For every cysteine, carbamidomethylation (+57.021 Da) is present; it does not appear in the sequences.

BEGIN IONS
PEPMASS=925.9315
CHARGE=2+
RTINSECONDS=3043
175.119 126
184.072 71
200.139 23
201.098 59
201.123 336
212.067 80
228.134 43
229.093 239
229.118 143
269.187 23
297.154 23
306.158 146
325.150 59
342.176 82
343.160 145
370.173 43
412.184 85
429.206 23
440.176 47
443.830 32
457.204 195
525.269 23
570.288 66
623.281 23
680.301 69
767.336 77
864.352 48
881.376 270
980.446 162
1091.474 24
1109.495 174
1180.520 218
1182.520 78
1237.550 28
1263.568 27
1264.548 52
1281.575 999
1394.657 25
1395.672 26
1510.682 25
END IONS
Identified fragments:
175.119 → y1
200.139 → int(IN-CO)
201.098 → int(NN-CO)
201.123 → a2
228.134 → int(IN)
229.093 → int(NN)
229.118 → b2
306.158 → y2
325.150 → b3-H2O
342.176 → int(INN)
343.160 → b3
429.206 → a4
440.176 → b4-NH3
457.204 → b4
570.288 → b5
623.281 → y5
680.301 → y6
767.336 → y7
864.352 → y8-NH3
881.376 → y8
980.446 → y9
1091.474 → y10-H2O
1109.495 → y10
1180.520 → y11
1263.568 → y12-H2O
1264.548 → y12-NH3
1281.575 → y12
1394.657 → y13
1395.672 → y13 isotope
Potential peptides:
- DINNITAEVNSGSTEMR (confidence 99%)
Precursor error: +0.5 ppm
Bond coverage: 13 of 16
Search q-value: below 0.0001

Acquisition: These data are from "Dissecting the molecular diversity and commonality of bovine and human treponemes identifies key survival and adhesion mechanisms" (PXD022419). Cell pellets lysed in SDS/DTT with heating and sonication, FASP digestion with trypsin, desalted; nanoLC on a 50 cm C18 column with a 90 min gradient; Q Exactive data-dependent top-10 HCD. The digestion used trypsin. Data were collected on Q Exactive.